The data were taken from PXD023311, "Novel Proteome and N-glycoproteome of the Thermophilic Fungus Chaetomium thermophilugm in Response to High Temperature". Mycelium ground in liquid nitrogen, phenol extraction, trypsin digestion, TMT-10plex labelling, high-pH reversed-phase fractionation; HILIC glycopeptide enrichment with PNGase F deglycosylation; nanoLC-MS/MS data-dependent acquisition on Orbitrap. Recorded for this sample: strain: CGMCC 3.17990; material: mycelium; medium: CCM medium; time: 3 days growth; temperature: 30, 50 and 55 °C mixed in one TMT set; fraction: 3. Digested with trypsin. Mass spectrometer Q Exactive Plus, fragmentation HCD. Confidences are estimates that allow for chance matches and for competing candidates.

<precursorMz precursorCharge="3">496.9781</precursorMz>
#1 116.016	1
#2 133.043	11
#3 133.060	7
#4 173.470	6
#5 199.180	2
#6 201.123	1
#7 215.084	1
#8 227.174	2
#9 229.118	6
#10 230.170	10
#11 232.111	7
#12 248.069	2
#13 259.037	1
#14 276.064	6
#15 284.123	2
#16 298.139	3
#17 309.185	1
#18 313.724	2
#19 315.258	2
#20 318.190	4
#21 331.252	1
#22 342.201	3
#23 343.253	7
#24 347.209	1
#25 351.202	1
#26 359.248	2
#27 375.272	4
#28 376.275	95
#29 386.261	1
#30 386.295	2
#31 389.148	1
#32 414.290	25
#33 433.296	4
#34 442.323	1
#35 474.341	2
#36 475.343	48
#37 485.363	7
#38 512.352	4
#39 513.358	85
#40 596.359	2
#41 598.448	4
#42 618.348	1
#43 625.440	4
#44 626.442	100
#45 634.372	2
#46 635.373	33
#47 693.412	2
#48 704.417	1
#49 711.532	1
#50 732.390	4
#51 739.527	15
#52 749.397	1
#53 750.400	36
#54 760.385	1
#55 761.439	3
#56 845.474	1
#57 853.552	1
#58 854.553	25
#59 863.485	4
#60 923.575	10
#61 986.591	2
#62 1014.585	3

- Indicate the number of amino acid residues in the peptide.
  Residues: 9.

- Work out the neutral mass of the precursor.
  1487.912 Da = 3 × (m/z − 1.00728).

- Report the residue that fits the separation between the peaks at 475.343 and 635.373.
  The interval measures 160.030 and matches cysteine (C) with carbamidomethylation, residue mass 160.031.

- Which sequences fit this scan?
  * (tmt)-LAVLLDC(cam)VK(tmt): confident

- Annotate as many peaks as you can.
  133.043 is immonium C(cam); 199.180 is internal-LL-28; 201.123 is internal-LD-28; 227.174 is internal-LL; 229.118 is internal-LD; 230.170 is cleaved tag; 248.069 is internal-DC(cam)-28; 276.064 is internal-DC(cam); 315.258 is a1; 318.190 is y3^2; 342.201 is internal-LLD; 343.253 is b1; 359.248 is y1-17; 376.275 is y1; 386.295 is a2; 389.148 is internal-LDC(cam); 414.290 is b2; 475.343 is y2; 485.363 is a3; 513.358 is b3; 598.448 is a4; 618.348 is y3-17; 626.442 is b4; 635.373 is y3; 711.532 is a5; 732.390 is y4-18; 739.527 is b5; 750.400 is y4; 845.474 is y5-18; 854.553 is b6; 863.485 is y5; 986.591 is a7; 1014.585 is b7

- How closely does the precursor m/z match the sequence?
  Error -1.8 ppm vs. calculated m/z 496.9790.

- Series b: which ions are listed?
  b1, b2, b3, b4, b5, b6 and b7.